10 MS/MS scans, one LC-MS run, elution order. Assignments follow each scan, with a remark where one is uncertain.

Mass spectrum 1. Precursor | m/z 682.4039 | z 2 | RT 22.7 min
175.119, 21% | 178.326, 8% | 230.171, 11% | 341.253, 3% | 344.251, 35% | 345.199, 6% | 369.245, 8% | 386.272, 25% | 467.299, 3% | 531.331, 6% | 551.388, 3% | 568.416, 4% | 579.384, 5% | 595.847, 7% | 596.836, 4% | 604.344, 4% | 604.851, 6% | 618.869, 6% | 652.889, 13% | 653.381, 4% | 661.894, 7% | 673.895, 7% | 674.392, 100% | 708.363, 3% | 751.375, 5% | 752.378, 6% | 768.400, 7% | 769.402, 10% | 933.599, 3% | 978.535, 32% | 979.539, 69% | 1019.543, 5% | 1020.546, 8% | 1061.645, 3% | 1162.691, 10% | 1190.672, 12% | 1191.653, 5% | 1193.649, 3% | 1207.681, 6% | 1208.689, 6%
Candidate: [TMT6plex]-RPLPPAAQER, very likely
Matched intensity: 24% | Protein match: Thymidylate synthase (TYMS, P04818) | Residues: 11-20
Annotation:
175.12 y1+
768.40 y7+
978.54 y9+
386.27 b1+
751.38 y7-NH3+
579.38 b3-NH3+
568.42 a3+
673.90 precursor-NH3++
230.17 tag ion

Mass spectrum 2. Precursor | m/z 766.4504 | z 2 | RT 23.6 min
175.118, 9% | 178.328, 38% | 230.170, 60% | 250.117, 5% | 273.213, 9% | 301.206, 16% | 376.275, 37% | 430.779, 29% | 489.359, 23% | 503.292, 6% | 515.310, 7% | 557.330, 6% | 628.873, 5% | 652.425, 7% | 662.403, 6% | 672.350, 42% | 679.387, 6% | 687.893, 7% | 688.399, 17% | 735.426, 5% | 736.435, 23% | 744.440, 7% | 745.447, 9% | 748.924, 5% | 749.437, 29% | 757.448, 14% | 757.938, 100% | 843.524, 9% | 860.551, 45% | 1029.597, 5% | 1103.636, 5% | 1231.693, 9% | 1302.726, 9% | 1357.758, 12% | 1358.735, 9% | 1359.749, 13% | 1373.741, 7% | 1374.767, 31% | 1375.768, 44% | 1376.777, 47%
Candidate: [TMT6plex]-AQQDK[TMT6plex]LNTR, near certain
Matched intensity: 48% | Protein match: Spectrin beta chain, non-erythrocytic 1 (SPTBN1, Q01082) | Residues: 928-936
Annotation:
175.12 y1+
503.29 y4+
860.55 y5+
430.78 y5++
1103.64 y7+
1231.69 y8+
301.21 b1+
557.33 b3+
672.35 b4+
515.31 b5++
628.87 b7++
843.52 y5-NH3+
273.21 a1+
757.45 precursor-H2O++
757.94 precursor-NH3++
230.17 tag ion

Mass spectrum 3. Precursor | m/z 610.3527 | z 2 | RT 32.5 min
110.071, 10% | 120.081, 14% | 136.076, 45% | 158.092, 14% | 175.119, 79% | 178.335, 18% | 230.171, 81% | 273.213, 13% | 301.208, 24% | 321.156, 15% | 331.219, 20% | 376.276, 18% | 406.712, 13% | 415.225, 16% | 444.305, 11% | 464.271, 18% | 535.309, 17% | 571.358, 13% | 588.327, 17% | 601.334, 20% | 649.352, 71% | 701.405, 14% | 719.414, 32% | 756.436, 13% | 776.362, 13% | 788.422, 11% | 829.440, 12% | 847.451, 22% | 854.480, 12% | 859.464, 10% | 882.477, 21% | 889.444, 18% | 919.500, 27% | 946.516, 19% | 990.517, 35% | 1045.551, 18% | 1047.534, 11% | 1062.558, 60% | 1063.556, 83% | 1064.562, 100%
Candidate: [TMT6plex]-AYANPTVVR, near certain
Matched intensity: 43% | Protein match: F-box only protein 11 (FBXO11, Q86XK2) | Residues: 486-494
Annotation:
175.12 y1+
571.36 y5+
756.44 y7+
919.50 y8+
301.21 b1+
464.27 b2+
535.31 b3+
649.35 b4+
847.45 b6+
946.52 b7+
158.09 y1-NH3+
829.44 b6-H2O+
273.21 a1+
136.08 imm. Y
230.17 tag ion
Probable co-eluting peptide: [TMT6plex]-TITSSYYR (2+), giving b2+ 444.31, b5+ 719.41, y6+ 776.36, b6+ 882.48, y7+ 889.44

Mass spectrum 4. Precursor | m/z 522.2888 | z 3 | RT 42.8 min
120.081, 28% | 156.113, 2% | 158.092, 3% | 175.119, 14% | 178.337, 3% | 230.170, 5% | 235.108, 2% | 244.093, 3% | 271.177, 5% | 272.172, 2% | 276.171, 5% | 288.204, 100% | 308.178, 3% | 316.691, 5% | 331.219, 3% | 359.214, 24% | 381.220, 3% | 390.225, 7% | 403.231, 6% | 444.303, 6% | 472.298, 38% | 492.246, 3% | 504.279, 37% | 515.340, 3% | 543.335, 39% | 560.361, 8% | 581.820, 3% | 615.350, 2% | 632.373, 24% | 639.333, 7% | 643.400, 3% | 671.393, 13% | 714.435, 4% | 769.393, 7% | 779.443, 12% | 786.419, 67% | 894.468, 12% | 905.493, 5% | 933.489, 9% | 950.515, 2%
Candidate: [TMT6plex]-QEAILNYESLR, likely; else [TMT6plex]-TLEC[Carbamidomethyl]TMRGVLR, long shot
Annotation for the first candidate:
175.12 y1+
288.20 y2+
504.28 y4+
894.47 y7+
671.39 b4+
158.09 y1-NH3+
271.18 y2-NH3+
643.40 a4+
230.17 tag ion

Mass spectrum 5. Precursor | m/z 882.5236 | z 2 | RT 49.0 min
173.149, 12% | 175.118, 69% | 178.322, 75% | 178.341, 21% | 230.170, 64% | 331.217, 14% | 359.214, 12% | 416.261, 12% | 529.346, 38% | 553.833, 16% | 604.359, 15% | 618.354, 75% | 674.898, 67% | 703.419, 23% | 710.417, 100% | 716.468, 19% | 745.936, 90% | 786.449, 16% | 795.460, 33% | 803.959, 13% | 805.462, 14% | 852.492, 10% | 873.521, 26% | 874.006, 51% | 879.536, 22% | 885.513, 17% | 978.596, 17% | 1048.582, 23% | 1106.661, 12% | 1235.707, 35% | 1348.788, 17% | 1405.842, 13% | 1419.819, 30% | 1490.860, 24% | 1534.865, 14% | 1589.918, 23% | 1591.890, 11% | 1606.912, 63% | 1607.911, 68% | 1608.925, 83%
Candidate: [TMT6plex]-EK[TMT6plex]YVQELAAVR, near certain
Matched intensity: 70% | Protein match: Nuclear mitotic apparatus protein 1 (NUMA1, Q14980) | Residues: 1474-1484
Annotation:
175.12 y1+
416.26 y4+
529.35 y5+
786.45 y7+
885.51 y8+
1048.58 y9+
1405.84 y10+
703.42 y10++
359.21 b1+
716.47 b2+
879.54 b3+
978.60 b4+
1106.66 b5+
553.83 b5++
1235.71 b6+
618.35 b6++
1348.79 b7+
674.90 b7++
1419.82 b8+
710.42 b8++
1490.86 b9+
745.94 b9++
1589.92 b10+
795.46 b10++
331.22 a1+
873.52 precursor-H2O++
874.01 precursor-NH3++
230.17 tag ion

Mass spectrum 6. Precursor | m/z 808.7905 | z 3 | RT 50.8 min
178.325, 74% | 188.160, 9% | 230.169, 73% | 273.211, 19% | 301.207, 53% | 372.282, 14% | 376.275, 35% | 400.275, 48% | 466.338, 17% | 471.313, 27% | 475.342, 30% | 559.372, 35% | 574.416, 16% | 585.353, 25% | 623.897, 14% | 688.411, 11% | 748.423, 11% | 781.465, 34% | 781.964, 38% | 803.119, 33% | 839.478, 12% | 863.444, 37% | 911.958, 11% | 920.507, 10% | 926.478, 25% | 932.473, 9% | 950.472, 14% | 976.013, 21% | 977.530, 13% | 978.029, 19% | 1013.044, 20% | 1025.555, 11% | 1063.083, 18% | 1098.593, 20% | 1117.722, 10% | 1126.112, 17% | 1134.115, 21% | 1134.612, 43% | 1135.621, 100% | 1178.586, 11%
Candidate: [TMT6plex]-AVANYDSVEEGEK[TMT6plex]VVK[TMT6plex], near certain
Matched intensity: 64% | Protein match: Peroxisomal multifunctional enzyme type 2 (HSD17B4, P51659) | Residues: 69-84
Annotation:
376.28 y1+
475.34 y2+
574.42 y3+
466.34 y4++
1117.72 y6+
559.37 y6++
623.90 y7++
688.41 y8++
781.47 y10++
920.51 y12++
977.53 y13++
1013.04 y14++
301.21 b1+
400.28 b2+
471.31 b3+
585.35 b4+
748.42 b5+
863.44 b6+
950.47 b7+
1178.59 b9+
932.47 b7-H2O+
273.21 a1+
372.28 a2+
803.12 precursor-NH3+++
230.17 tag ion
781.96 y10++ isotope
978.03 y13++ isotope

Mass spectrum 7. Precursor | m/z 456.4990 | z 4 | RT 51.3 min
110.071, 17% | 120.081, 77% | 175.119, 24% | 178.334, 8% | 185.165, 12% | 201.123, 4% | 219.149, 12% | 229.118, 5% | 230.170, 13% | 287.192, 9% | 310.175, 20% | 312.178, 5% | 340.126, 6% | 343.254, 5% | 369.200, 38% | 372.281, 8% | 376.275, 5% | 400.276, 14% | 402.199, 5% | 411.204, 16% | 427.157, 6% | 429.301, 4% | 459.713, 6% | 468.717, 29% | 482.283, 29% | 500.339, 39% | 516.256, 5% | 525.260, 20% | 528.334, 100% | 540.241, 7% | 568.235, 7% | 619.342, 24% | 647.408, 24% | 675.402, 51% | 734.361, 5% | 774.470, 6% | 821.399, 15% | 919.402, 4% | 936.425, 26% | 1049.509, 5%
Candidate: [TMT6plex]-GLGAFVIDSDHLGHR, near certain
Matched intensity: 91% | Protein match: Bifunctional coenzyme A synthase (COASY, Q13057) | Residues: 380-394
Annotation:
175.12 y1+
312.18 y2+
369.20 y3+
482.28 y4+
619.34 y5+
310.18 y5++
821.40 y7+
411.20 y7++
936.43 y8+
468.72 y8++
1049.51 y9+
525.26 y9++
287.19 b1+
400.28 b2+
528.33 b4+
675.40 b5+
774.47 b6+
402.20 y7-H2O++
919.40 y8-NH3+
459.71 y8-H2O++
516.26 y9-H2O++
372.28 a2+
429.30 a3+
500.34 a4+
647.41 a5+
201.12 internal ID-CO
229.12 internal ID
340.13 internal SDH
110.07 imm. H
120.08 imm. F
230.17 tag ion

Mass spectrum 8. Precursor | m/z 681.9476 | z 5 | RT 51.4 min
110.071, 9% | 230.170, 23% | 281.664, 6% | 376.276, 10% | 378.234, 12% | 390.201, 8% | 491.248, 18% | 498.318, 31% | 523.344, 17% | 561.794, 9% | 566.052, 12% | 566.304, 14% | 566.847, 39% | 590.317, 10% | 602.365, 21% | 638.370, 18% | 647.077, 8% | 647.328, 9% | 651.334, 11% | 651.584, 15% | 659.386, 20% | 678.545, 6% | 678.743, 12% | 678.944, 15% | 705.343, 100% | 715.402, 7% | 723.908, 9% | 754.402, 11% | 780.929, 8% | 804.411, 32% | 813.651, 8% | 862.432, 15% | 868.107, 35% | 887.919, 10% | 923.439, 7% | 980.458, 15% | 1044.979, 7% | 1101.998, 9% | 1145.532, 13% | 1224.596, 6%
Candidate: [TMT6plex]-C[Carbamidomethyl]TVDVPEDLREAC[Carbamidomethyl]ANENAHK[TMT6plex]DFK[TMT6plex], near certain
Matched intensity: 82% | Protein match: RNA-binding protein FXR1 (FXR1, P51114) | Residues: 129-151
Annotation:
376.28 y1+
523.34 y2+
638.37 y3+
498.32 y4++
566.85 y5++
378.23 y5+++
602.37 y6++
659.39 y7++
723.91 y8++
780.93 y9++
754.40 y15+++
868.11 y18+++
390.20 b1+
491.25 b2+
590.32 b3+
705.34 b4+
804.41 b5+
1145.53 b8+
887.92 b13++
923.44 b14++
980.46 b15++
1044.98 b16++
1102.00 b17++
715.40 y8-NH3++
678.55 precursor-NH3^5
110.07 imm. H
230.17 tag ion
678.74 precursor-NH3^5 isotope
678.94 precursor-NH3^5 2nd isotope

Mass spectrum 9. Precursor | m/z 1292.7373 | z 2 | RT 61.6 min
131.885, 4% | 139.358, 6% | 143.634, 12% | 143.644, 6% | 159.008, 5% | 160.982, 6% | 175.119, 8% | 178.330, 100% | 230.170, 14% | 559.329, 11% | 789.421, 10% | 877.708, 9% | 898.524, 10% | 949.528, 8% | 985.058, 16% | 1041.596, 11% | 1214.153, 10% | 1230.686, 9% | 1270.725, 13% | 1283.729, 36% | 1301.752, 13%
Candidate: [TMT6plex]-SLETEHK[TMT6plex]ALTSEIALLQSR, very likely
Matched intensity: 46% | Protein match: Dolichyl-diphosphooligosaccharide--protein glycosyltransferase subunit 1 (RPN1, P04843) | Residues: 518-536
Annotation:
175.12 y1+
1230.69 y11+
1301.75 y12+
898.52 y14++
559.33 b3+
789.42 b5+
1283.73 b7+
949.53 b13++
985.06 b14++
1041.60 b15++
230.17 tag ion

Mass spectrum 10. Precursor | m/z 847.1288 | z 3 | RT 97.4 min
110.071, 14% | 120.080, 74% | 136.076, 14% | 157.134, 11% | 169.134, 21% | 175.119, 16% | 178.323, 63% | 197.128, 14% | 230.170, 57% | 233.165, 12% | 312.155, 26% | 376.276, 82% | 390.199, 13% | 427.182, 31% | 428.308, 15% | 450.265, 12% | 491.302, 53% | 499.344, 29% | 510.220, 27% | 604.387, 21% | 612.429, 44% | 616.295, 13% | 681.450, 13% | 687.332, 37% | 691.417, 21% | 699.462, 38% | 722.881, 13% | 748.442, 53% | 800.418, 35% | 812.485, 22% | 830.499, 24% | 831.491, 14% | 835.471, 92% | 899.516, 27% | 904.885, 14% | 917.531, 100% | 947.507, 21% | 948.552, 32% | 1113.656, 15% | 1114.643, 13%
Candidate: [TMT6plex]-VVALSMSPVDDTFISGSLDK[TMT6plex], near certain
Matched intensity: 73% | Protein match: WD repeat-containing protein 82 (WDR82, Q6UXN9) | Residues: 110-129
Annotation:
376.28 y1+
491.30 y2+
604.39 y3+
691.42 y4+
748.44 y5+
835.47 y6+
948.55 y7+
428.31 b2+
499.34 b3+
612.43 b4+
699.46 b5+
830.50 b6+
917.53 b7+
1113.66 b9+
681.45 b5-H2O+
812.49 b6-H2O+
899.52 b7-H2O+
169.13 internal PV-CO
197.13 internal PV
312.16 internal PVD
427.18 internal PVDD
120.08 imm. F
230.17 tag ion

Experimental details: Source organism: Homo sapiens. Recorded for this sample: material: cultured cells. Digestion protease: trypsin. Acquisition details: instrument Orbitrap Fusion Lumos, fragmentation HCD.